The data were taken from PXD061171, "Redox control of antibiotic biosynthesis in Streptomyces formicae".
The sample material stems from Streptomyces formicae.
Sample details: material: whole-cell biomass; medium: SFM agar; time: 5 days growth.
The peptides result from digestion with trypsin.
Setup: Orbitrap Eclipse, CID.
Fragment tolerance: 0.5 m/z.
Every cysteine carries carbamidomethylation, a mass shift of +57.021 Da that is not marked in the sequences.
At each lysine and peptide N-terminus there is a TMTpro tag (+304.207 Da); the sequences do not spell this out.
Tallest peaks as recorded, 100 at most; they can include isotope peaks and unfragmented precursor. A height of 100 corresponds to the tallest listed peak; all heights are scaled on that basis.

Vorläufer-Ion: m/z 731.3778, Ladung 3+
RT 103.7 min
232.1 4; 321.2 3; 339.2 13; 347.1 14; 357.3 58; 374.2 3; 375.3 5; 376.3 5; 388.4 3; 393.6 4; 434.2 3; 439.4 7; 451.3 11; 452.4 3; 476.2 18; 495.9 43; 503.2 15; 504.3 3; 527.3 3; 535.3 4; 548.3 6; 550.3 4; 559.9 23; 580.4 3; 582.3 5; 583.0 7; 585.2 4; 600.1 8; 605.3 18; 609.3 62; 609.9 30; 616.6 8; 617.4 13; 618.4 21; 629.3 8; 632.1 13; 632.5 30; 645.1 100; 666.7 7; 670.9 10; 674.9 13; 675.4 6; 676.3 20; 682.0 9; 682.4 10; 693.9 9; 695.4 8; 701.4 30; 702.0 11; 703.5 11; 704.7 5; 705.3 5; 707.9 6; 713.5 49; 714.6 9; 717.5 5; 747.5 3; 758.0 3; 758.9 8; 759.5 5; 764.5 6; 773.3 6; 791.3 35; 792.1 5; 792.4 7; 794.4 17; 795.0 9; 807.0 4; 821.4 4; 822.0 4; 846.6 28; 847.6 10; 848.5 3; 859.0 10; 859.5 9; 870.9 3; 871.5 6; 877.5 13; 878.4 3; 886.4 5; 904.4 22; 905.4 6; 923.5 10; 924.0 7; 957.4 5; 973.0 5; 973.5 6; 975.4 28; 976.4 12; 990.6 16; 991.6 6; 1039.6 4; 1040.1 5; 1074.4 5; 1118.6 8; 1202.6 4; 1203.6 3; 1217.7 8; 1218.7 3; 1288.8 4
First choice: ELGCLIQVALDAEEN[Deamidated]GR
Est. probability: 95%
PTMs: deamidation on N15 | Cleavages seen: 14 of 16 | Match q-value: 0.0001 | Protein match: Pyridoxal phosphate homeostasis protein (KY5_2060c, A0A291Q6A5) | Residues: 123-139 | Organism: Streptomyces formicae | Neutral mass: 2191.112 Da
Assignments:
ion	m/z
y2	232.1
y3	347.1
b1	434.2
y4	476.2
b6++	495.9
b7++	559.9
y5	605.3
b8++	609.3
b9++	645.1
y6	676.3
b10++	701.4
b11++	758.9
b4	764.5
y7-H2O	773.3
y7	791.3
y7 iso1	792.1
b12++	794.4
y14++	795.0
b13++	859.0
b5	877.5
b5 iso1	878.4
y8-H2O	886.4
y8	904.4
y8 iso1	905.4
b14++	923.5
y9-H2O	957.4
y9	975.4
y9 iso1	976.4
b6	990.6
b6 iso1	991.6
b7	1118.6
y11	1202.6
y11 iso1	1203.6
b8	1217.7
b8 iso1	1218.7
b9	1288.8